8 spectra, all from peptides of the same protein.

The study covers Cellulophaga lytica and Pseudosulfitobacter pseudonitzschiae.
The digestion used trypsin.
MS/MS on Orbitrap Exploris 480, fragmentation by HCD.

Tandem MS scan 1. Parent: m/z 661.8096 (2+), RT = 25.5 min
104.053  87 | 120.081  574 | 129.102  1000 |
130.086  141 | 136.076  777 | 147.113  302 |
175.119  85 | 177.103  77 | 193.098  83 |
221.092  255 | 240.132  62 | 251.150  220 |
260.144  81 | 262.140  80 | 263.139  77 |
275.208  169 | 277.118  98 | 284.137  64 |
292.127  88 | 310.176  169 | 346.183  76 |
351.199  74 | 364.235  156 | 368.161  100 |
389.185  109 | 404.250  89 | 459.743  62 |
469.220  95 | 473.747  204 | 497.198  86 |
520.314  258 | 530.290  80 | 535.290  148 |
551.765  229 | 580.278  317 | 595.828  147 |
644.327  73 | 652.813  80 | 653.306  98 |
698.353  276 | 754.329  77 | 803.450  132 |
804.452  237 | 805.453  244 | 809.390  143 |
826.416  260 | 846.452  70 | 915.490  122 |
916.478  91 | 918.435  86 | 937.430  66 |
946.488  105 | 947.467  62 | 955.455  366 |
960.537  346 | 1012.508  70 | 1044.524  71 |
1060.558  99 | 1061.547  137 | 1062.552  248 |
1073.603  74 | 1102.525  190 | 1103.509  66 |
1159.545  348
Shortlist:
- YGFEQYMEKK 99%
Fragment assignments:
m/z 147.113: y1+
m/z 275.208: y2+
m/z 404.250: y3+
m/z 535.290: y4+
m/z 698.353: y5+
m/z 826.416: y6+
m/z 955.455: y7+
m/z 1102.525: y8+
m/z 551.765: y8++
m/z 1159.545: y9+
m/z 580.278: y9++
m/z 221.092: b2+
m/z 368.161: b3+
m/z 497.198: b4+
m/z 129.102: y1-H2O+
m/z 130.086: y1-NH3+
m/z 809.390: y6-NH3+
m/z 193.098: a2+
m/z 277.118: int FE
m/z 292.127: int QY
m/z 389.185: int MEK
m/z 104.053: Imm-M
m/z 120.081: Imm-F
m/z 136.076: Imm-Y

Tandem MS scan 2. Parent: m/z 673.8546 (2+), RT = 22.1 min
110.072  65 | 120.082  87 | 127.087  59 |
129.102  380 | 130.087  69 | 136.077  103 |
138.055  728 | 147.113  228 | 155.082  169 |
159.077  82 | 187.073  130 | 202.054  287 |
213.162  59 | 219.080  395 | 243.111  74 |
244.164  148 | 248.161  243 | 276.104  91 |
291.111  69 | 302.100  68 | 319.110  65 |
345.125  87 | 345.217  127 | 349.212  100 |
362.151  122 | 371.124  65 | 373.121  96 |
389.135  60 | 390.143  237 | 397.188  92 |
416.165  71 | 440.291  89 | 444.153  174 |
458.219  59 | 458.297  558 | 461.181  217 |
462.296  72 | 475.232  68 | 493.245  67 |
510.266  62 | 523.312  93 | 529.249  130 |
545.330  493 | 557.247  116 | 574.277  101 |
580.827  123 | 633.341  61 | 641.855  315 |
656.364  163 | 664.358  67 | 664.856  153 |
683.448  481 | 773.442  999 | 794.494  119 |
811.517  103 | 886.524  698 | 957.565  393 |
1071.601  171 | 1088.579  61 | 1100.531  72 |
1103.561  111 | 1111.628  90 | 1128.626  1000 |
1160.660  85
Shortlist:
- AM[Oxidation]GNALVESPITK 99%
Fragment assignments:
m/z 147.113: y1+
m/z 248.161: y2+
m/z 458.297: y4+
m/z 545.330: y5+
m/z 773.442: y7+
m/z 886.524: y8+
m/z 957.565: y9+
m/z 1071.601: y10+
m/z 1128.626: y11+
m/z 219.080: b2+
m/z 276.104: b3+
m/z 390.143: b4+
m/z 461.181: b5+
m/z 129.102: y1-H2O+
m/z 130.087: y1-NH3+
m/z 440.291: y4-H2O+
m/z 656.364: y6-H2O+
m/z 155.082: b2-CH4SO+
m/z 373.121: b4-NH3+
m/z 444.153: b5-NH3+
m/z 510.266: b6-CH4SO+
m/z 362.151: a4+
m/z 641.855: parent-CH4SO++
m/z 213.162: int LV
m/z 243.111: int GNA
m/z 319.110: int M[Oxidation]GN

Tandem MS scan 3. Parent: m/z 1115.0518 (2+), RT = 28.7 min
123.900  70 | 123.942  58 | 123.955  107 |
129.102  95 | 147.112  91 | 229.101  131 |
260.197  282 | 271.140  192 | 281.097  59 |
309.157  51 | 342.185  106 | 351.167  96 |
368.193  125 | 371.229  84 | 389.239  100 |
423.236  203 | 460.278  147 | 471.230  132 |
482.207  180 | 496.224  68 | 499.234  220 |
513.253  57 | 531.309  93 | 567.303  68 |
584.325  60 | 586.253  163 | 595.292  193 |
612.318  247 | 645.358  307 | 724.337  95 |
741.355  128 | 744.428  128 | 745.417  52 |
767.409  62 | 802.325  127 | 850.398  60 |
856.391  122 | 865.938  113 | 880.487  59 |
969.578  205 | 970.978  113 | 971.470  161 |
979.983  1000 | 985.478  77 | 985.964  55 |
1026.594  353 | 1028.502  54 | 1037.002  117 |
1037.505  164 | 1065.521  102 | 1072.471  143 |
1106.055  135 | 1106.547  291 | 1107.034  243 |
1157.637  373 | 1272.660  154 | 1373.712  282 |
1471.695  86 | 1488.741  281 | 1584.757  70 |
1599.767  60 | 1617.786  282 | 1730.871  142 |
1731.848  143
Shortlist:
- VGNPMLEDTDMGPKVNAAELK 99%
Fragment assignments:
m/z 147.112: y1+
m/z 260.197: y2+
m/z 389.239: y3+
m/z 460.278: y4+
m/z 531.309: y5+
m/z 645.358: y6+
m/z 744.428: y7+
m/z 969.578: y9+
m/z 1026.594: y10+
m/z 1157.637: y11+
m/z 1272.660: y12+
m/z 1373.712: y13+
m/z 1488.741: y14+
m/z 1617.786: y15+
m/z 1730.871: y16+
m/z 865.938: y16++
m/z 979.983: y18++
m/z 1037.002: y19++
m/z 1065.521: y20++
m/z 271.140: b3+
m/z 368.193: b4+
m/z 499.234: b5+
m/z 612.318: b6+
m/z 741.355: b7+
m/z 856.391: b8+
m/z 1072.471: b10+
m/z 1584.757: b15+
m/z 371.229: y3-H2O+
m/z 1471.695: y14-NH3+
m/z 1599.767: y15-H2O+
m/z 970.978: y18-H2O++
m/z 971.470: y18-NH3++
m/z 1028.502: y19-NH3++
m/z 351.167: b4-NH3+
m/z 482.207: b5-NH3+
m/z 595.292: b6-NH3+
m/z 724.337: b7-NH3+
m/z 129.102: a2+
m/z 584.325: a6+
m/z 1106.055: parent-H2O++
m/z 1106.547: parent-NH3++
m/z 229.101: int PM
m/z 342.185: int PML
m/z 471.230: int PMLE
m/z 586.253: int PMLED
m/z 1037.505: y19++ M+1

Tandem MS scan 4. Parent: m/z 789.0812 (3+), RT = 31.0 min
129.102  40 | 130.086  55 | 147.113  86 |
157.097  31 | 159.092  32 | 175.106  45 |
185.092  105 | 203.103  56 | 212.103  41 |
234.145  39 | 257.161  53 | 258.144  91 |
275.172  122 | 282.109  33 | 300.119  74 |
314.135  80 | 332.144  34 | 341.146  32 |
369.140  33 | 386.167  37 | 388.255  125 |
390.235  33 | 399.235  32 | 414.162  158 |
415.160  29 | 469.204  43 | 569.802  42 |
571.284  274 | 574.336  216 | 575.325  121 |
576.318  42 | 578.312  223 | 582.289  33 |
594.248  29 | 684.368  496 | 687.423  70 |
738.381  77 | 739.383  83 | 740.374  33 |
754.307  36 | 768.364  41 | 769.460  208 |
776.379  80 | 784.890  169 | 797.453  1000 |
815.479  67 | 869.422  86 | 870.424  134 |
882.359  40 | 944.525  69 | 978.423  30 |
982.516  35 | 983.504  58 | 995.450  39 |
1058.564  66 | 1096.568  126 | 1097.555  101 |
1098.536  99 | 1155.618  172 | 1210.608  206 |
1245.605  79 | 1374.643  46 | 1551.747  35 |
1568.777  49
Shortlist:
- RIEGDIIPSDNPNEQIWIQK 99%
Fragment assignments:
m/z 147.113: y1+
m/z 275.172: y2+
m/z 388.255: y3+
m/z 574.336: y4+
m/z 687.423: y5+
m/z 815.479: y6+
m/z 944.525: y7+
m/z 1058.564: y8+
m/z 1155.618: y9+
m/z 578.312: y9++
m/z 1568.777: y13+
m/z 784.890: y13++
m/z 399.235: b3+
m/z 571.284: b5+
m/z 684.368: b6+
m/z 797.453: b7+
m/z 1096.568: b10+
m/z 1210.608: b11+
m/z 129.102: y1-H2O+
m/z 130.086: y1-NH3+
m/z 257.161: y2-H2O+
m/z 258.144: y2-NH3+
m/z 569.802: y9-NH3++
m/z 1551.747: y13-NH3+
m/z 776.379: y13-NH3++
m/z 769.460: a7+
m/z 157.097: int PS-CO
m/z 185.092: int PS
m/z 212.103: int NP
m/z 282.109: int PSD-H2O
m/z 300.119: int PSD
m/z 341.146: int PNE
m/z 414.162: int PSDN
m/z 469.204: int PNEQ
m/z 582.289: int PNEQI
m/z 768.364: int PNEQIW
m/z 159.092: Imm-W
Probable co-eluting peptide: TTEFDIMYGQGVSK (2+), giving b2+ 203.103, y2+ 234.145, b3+ 332.144, y4+ 390.235, y7+ 738.381, y8+ 869.422

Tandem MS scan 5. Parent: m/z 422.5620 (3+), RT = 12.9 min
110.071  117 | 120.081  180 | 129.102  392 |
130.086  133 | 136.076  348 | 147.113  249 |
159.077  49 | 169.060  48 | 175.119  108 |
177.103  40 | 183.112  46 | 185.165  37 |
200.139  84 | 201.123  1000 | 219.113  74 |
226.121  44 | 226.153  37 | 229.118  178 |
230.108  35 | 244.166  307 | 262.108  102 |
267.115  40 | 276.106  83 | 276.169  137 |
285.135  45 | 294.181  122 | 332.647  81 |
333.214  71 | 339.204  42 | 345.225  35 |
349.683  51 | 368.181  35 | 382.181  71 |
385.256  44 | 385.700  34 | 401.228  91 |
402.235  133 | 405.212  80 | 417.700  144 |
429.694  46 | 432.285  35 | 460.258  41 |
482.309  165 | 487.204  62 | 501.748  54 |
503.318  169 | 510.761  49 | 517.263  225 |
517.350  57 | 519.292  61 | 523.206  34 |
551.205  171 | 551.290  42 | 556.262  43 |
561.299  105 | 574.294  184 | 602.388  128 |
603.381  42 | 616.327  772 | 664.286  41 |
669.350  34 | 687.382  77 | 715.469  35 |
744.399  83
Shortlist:
- HM[Oxidation]EHLVAVSVK 99%
Fragment assignments:
m/z 147.113: y1+
m/z 333.214: y3+
m/z 432.285: y4+
m/z 503.318: y5+
m/z 602.388: y6+
m/z 715.469: y7+
m/z 551.205: b4+
m/z 276.106: b4++
m/z 664.286: b5+
m/z 332.647: b5++
m/z 382.181: b6++
m/z 417.700: b7++
m/z 129.102: y1-H2O+
m/z 130.086: y1-NH3+
m/z 487.204: b4-CH4SO+
m/z 501.748: b9-H2O++
m/z 523.206: a4+
m/z 401.228: parent-CH4SO+++
m/z 110.071: Imm-H
Probable co-eluting peptide: TGLNDAVR (2+), giving b2+ 159.077, y1+ 175.119, y3+ 345.225, y5+ 574.294, y6+ 687.382, y7+ 744.399

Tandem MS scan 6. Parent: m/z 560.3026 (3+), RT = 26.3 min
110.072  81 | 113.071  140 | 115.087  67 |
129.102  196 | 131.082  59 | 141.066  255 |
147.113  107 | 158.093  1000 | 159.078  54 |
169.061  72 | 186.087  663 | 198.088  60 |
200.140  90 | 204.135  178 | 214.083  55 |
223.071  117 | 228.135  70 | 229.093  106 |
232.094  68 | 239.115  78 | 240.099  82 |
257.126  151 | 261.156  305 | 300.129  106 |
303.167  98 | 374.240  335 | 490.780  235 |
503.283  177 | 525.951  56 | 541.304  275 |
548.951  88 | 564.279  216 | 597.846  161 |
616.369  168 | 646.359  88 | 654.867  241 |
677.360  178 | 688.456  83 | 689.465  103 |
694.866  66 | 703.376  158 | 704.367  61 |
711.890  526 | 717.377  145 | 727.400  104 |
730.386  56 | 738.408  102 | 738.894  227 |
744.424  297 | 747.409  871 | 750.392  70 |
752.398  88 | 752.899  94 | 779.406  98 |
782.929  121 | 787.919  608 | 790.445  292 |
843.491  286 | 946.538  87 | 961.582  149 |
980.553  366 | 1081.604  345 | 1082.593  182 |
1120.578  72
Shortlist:
- NAANNLTHVQLELGGK 99%
Fragment assignments:
m/z 147.113: y1+
m/z 204.135: y2+
m/z 261.156: y3+
m/z 131.082: y3++
m/z 374.240: y4+
m/z 503.283: y5+
m/z 616.369: y6+
m/z 744.424: y7+
m/z 843.491: y8+
m/z 980.553: y9+
m/z 490.780: y9++
m/z 1081.604: y10+
m/z 541.304: y10++
m/z 597.846: y11++
m/z 654.867: y12++
m/z 711.890: y13++
m/z 747.409: y14++
m/z 782.929: y15++
m/z 186.087: b2+
m/z 257.126: b3+
m/z 129.102: y1-H2O+
m/z 727.400: y7-NH3+
m/z 646.359: y12-NH3++
m/z 703.376: y13-NH3++
m/z 738.408: y14-H2O++
m/z 738.894: y14-NH3++
m/z 169.061: b2-NH3+
m/z 239.115: b3-H2O+
m/z 240.099: b3-NH3+
m/z 158.093: a2+
m/z 200.140: int NL-CO
m/z 228.135: int NL
m/z 229.093: int NN
m/z 300.129: int ANN
m/z 110.072: Imm-H
Probable co-eluting peptide: SSGVILPEYR (2+), giving b3+ 232.094, y4+ 564.279, y5+ 677.360, y6+ 790.445, y8+ 946.538

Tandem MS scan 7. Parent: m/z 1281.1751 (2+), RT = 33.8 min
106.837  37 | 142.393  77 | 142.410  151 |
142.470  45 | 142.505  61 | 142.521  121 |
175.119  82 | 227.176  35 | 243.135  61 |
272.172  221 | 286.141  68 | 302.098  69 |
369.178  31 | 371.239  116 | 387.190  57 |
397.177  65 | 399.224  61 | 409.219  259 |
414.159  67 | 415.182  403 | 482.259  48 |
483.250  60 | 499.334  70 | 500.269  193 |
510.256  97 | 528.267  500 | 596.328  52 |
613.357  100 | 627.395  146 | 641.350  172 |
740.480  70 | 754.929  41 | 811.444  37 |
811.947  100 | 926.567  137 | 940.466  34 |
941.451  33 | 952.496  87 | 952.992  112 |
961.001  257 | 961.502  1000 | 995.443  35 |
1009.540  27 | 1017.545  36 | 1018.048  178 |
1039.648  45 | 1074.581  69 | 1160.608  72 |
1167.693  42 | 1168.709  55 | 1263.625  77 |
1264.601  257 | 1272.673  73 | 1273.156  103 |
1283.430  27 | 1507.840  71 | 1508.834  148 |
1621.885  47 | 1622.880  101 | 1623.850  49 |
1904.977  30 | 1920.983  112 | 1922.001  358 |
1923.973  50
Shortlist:
- IEGDIIPSDNPNEQIWIQKVPR 99%
Fragment assignments:
m/z 175.119: y1+
m/z 272.172: y2+
m/z 371.239: y3+
m/z 499.334: y4+
m/z 627.395: y5+
m/z 740.480: y6+
m/z 926.567: y7+
m/z 1039.648: y8+
m/z 1167.693: y9+
m/z 1507.840: y12+
m/z 1621.885: y13+
m/z 811.444: y13++
m/z 1920.983: y16+
m/z 961.001: y16++
m/z 1017.545: y17++
m/z 243.135: b2+
m/z 415.182: b4+
m/z 528.267: b5+
m/z 641.350: b6+
m/z 940.466: b9+
m/z 952.496: y16-NH3++
m/z 397.177: b4-H2O+
m/z 510.256: b5-H2O+
m/z 387.190: a4+
m/z 500.269: a5+
m/z 613.357: a6+
m/z 1272.673: parent-NH3++
m/z 286.141: int GDI
m/z 302.098: int EGD
m/z 399.224: int GDII
m/z 414.159: int PSDN
m/z 952.992: y16-NH3++ M+1

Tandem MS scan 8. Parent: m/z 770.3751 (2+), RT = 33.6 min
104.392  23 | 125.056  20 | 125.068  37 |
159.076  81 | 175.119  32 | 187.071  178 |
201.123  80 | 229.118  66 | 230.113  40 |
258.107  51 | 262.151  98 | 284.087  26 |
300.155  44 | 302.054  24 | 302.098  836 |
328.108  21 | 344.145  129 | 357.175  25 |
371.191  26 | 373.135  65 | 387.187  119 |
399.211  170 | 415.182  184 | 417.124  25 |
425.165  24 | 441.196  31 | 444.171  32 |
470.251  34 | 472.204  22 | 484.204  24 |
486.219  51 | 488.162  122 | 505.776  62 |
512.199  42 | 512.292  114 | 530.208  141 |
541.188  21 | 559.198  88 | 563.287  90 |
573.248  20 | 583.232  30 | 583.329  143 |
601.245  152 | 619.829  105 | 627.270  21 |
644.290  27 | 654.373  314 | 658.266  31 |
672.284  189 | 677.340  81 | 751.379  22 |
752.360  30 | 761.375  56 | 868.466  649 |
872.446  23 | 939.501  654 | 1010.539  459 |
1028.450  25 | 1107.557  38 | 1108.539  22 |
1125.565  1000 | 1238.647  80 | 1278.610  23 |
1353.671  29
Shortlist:
- DADIDAAVDAALHSR 99%
Fragment assignments:
m/z 175.119: y1+
m/z 262.151: y2+
m/z 399.211: y3+
m/z 512.292: y4+
m/z 583.329: y5+
m/z 654.373: y6+
m/z 868.466: y8+
m/z 939.501: y9+
m/z 470.251: y9++
m/z 1010.539: y10+
m/z 505.776: y10++
m/z 1125.565: y11+
m/z 563.287: y11++
m/z 1238.647: y12+
m/z 619.829: y12++
m/z 1353.671: y13+
m/z 677.340: y13++
m/z 187.071: b2+
m/z 302.098: b3+
m/z 415.182: b4+
m/z 530.208: b5+
m/z 601.245: b6+
m/z 672.284: b7+
m/z 1028.450: b11+
m/z 1278.610: b13+
m/z 751.379: y7-H2O+
m/z 752.360: y7-NH3+
m/z 1107.557: y11-H2O+
m/z 1108.539: y11-NH3+
m/z 284.087: b3-H2O+
m/z 512.199: b5-H2O+
m/z 583.232: b6-H2O+
m/z 159.076: a2+
m/z 387.187: a4+
m/z 573.248: a6+
m/z 644.290: a7+
m/z 761.375: parent-H2O++
m/z 201.123: int DI-CO
m/z 229.118: int DI
m/z 258.107: int DAA
m/z 300.155: int ADI
m/z 344.145: int DID
m/z 357.175: int DAAV
m/z 371.191: int IDAA

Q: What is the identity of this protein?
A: Lactaldehyde dehydrogenase (Celly_0411, F0RIC0, Cellulophaga lytica).

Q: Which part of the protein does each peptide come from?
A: RIEGDIIPSDNPNEQIWIQK (121-140), IEGDIIPSDNPNEQIWIQKVPR (122-143), AMGNALVESPITK (211-223), NAANNLTHVQLELGGK (240-255), DADIDAAVDAALHSR (263-277), VGNPMLEDTDMGPKVNAAELK (314-334), HMEHLVAVSVK (335-345), YGFEQYMEKK (467-476).

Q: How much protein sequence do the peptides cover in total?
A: 109 out of 484 residues (23%).